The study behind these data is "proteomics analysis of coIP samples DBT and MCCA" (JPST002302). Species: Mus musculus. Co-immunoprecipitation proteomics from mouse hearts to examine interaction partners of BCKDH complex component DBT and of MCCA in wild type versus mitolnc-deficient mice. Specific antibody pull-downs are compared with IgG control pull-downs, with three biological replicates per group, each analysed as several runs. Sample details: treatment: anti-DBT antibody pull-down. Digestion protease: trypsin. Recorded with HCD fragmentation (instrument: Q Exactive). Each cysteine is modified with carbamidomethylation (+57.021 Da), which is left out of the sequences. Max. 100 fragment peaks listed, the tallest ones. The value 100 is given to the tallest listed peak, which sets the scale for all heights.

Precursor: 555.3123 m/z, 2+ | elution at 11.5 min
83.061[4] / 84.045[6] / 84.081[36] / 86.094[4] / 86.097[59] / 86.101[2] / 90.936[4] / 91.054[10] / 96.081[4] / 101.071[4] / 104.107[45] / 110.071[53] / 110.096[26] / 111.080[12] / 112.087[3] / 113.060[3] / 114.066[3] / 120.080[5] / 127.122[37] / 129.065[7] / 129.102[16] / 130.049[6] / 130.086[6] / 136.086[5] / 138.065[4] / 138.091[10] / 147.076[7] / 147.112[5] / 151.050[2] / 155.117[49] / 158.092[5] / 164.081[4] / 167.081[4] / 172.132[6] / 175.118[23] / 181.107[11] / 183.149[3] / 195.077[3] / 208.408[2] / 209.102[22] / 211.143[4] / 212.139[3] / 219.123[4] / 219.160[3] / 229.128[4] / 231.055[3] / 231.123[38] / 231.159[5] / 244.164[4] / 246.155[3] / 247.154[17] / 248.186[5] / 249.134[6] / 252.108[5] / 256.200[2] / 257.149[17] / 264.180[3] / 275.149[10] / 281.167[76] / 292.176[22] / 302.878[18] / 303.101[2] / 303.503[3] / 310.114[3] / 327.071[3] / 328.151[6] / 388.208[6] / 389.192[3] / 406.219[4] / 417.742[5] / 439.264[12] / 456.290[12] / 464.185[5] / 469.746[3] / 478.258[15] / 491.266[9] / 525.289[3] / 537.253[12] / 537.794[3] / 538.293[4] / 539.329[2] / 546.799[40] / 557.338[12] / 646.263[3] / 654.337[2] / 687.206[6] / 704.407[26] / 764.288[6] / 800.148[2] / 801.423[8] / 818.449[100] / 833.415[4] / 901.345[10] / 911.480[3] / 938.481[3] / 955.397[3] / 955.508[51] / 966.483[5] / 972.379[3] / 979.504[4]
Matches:
1) [Delta:H(2)C(2)]-KHNFTPLAR [90%]
Mods: an acetaldehyde adduct on the N-terminus
Theoretical neutral mass: 1108.6142 Da
Error: -3.7 ppm
Cleavages seen: 7 of 8
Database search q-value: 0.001
From protein: 3-ketoacyl-CoA thiolase, mitochondrial (Acaa2, Q8BWT1)
Location: 270-278
Taxon: Mus musculus
Measured neutral mass: 1108.610 Da
Assignments: {"84.081": "imm K-NH3", "86.097": "imm L/I", "110.071": "imm H", "112.087": "imm R-NH3", "120.080": "imm F", "127.122": "a1", "155.117": "b1", "158.092": "y1-NH3", "175.118": "y1", "183.149": "internal PL-CO", "211.143": "internal PL", "229.128": "y2-NH3", "246.155": "y2", "252.108": "internal HN", "264.180": "a2", "275.149": "b2-NH3", "292.176": "b2", "388.208": "b3-H2O", "389.192": "b3-NH3", "406.219": "b3", "439.264": "y4-NH3", "456.290": "y4", "469.746": "y8-NH3^2", "478.258": "y8^2", "539.329": "y5-H2O", "546.799": "parent-NH3^2", "557.338": "y5", "654.337": "b5", "704.407": "y6", "801.423": "y7-NH3", "818.449": "y7", "938.481": "y8-NH3", "955.508": "y8"}